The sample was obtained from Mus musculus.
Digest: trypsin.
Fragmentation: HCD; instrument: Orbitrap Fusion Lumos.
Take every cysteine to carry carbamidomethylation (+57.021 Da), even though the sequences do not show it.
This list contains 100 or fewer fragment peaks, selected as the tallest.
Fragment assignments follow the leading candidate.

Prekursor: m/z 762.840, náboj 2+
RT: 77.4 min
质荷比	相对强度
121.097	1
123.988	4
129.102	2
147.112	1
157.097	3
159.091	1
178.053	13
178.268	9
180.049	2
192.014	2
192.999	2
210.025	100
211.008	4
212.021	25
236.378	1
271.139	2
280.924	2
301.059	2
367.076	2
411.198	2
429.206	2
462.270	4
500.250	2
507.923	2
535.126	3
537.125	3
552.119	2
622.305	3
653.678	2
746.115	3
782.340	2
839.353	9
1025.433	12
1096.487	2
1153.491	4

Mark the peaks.
147.11 is y1, 462.27 is y4, 622.31 is y5, 782.34 is y6, 839.35 is y7, 1025.43 is y8, 1096.49 is y9, 1153.49 is y10, 157.10 is b1, 271.14 is b2, 429.21 is b4, 500.25 is b5, 411.20 is b4-H2O, 129.10 is a1, 159.09 is immonium W

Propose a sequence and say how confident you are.
[Carbamyl]-LNTGAWGCCPFAK
ID confidence: strong